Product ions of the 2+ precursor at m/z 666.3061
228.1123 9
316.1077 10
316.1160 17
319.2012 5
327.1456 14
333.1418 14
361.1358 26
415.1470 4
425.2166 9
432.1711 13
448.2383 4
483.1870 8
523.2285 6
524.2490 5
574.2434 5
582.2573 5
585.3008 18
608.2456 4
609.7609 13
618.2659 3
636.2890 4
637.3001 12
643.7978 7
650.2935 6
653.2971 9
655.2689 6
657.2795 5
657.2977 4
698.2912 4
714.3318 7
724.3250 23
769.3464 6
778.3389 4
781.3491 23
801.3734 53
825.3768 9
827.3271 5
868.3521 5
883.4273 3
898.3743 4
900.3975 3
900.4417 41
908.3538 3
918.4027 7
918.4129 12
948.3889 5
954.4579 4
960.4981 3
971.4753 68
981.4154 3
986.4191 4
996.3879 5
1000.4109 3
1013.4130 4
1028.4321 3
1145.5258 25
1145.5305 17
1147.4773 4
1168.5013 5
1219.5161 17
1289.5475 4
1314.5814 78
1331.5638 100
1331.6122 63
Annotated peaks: 319.2012 (y3+), 448.2383 (y4+), 585.3008 (y5+), 714.3318 (y6+), 801.3734 (y7+), 900.4417 (y8+), 971.4753 (y9+), 1145.5258 (y10+), 361.1358 (b2+), 432.1711 (b3+), 618.2659 (b5+), 1013.4130 (b8+), 883.4273 (y8-NH3+), 954.4579 (y9-NH3+), 333.1418 (a2+), 657.2977 (precursor-H2O++), 1331.6122 (precursor+), 483.1870 (internal SEHE)
Top candidate: WC(+71.04)AVSEHEATK, probability 0.99
Calculated mass: 1330.5976 Da | Explained intensity: 42% | Cleavages seen: 8 of 10 | Source protein: Serotransferrin (TF, P02787) | Taxon: Homo sapiens | Precursor neutral mass: 1330.598 Da | Residues the ladder does not order: A9-K11

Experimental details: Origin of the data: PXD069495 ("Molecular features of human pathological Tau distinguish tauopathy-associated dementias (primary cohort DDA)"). Sample source (organism): Homo sapiens. Sample details: material: cerebral cortex; clinical group: Alzheimer disease; extract: sarkosyl-insoluble fraction. Enzymatic digestion was performed using trypsin. Measurements were performed with timsTOF Pro as the instrument.